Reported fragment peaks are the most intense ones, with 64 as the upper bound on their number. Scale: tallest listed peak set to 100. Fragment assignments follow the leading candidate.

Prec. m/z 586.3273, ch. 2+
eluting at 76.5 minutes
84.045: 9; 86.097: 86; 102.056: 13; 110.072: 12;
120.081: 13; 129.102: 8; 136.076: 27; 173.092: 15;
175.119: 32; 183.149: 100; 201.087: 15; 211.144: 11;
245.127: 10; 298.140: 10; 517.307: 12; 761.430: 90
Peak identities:
mz,ion
183.15,int PI-CO
761.43,y7
86.10,imm L/I
175.12,y1
201.09,b2
173.09,a2
120.08,imm F
102.06,imm E
517.31,y5
211.14,int PI
298.14,b3
245.13,int PF
84.05,imm E-H2O
Putative IDs:
- AEPIPFSAALR [very strong]
Precursor error: +0.3 ppm
Share of listed intensity explained: 90%
Backbone bonds with an ion: 5 of 10
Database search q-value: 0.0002

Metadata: Sample organism: Microbacterium sp. LEw-1055. Sample details: strain: Viu22. Proteins were cut into peptides with trypsin. Instrument used: Q Exactive HF.